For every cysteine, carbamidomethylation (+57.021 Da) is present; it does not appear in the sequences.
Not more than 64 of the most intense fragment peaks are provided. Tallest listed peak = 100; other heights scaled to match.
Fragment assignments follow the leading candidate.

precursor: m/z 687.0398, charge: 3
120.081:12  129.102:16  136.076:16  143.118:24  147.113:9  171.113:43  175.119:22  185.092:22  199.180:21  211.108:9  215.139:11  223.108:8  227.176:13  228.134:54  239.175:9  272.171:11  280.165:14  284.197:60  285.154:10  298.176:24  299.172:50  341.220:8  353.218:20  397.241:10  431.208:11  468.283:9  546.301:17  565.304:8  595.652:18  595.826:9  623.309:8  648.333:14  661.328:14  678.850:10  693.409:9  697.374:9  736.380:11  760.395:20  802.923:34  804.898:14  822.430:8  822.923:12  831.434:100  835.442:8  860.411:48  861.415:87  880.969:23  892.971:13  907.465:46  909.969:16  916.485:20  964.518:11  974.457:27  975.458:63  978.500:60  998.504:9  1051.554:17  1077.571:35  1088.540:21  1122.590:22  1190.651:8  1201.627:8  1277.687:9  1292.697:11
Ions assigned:
175.119 y1 +R
565.304 y4 +LYN
693.409 y5 +K
964.518 y8 +GVD
1051.554 y9 +S
1122.590 y10 +A
1292.697 y12 +GL
697.374 y13^2+ +T
802.923 y15^2+ +PN
831.434 y16^2+ +G
880.969 y17^2+ +V
916.485 y18^2+ +A
228.134 b2 +LN
299.172 b3 +A
822.430 y16-18^2+
822.923 y16-17^2+
211.108 b2-17
1077.571 b12-18
285.154 NAV internal
136.076 imm(Y)
Proposed sequence: LNAVGPNTGLASGVDKLYNR (0.90)
Error: +5.7 ppm; Share of listed intensity explained: 34%; Backbone bonds with an ion: 12 of 19; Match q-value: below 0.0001; Stretches of unproven order: L1-N2, P6-N7, G9-L10, G13-D15, L17-N19
Probably mixed in: AVLINPDGSLTDR [z=2] - b2 171.113, b3 284.197, y6 648.333, y8 860.411, y9 974.457

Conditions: The sample was digested using trypsin. Instrument: Orbitrap Exploris 480, HCD.